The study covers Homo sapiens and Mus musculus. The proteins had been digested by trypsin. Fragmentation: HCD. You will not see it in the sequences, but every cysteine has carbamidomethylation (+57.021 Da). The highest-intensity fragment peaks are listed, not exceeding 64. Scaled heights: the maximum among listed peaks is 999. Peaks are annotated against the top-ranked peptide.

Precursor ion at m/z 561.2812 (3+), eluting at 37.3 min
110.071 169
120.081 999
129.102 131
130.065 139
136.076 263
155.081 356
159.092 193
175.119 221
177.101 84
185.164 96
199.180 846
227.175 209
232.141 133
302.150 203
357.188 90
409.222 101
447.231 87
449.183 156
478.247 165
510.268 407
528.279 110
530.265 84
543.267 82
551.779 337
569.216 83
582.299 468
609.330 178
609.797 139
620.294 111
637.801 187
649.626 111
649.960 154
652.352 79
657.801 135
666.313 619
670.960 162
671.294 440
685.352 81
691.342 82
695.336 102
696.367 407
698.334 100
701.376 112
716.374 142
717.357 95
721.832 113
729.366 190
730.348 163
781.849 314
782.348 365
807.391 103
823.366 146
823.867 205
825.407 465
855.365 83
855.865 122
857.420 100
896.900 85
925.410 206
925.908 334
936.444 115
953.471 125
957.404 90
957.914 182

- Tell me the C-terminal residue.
  R, arginine.

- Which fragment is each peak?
  175.119 y1; 409.222 y3; 510.268 y4; 609.330 y5; 696.367 y6; 825.407 y7; 953.471 y8; 357.188 b3; 582.299 b5; 729.366 b6; 857.420 b7; 807.391 y7-H2O; 936.444 y8-NH3; 701.376 a6; 120.081 immonium F

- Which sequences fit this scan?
  ERAPQFQESVTSFR
Confidence: 99%

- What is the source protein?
  Regulation of nuclear pre-mRNA domain-containing protein 2 (Rprd2, Q6NXI6, Mus musculus), residues 1187 to 1200.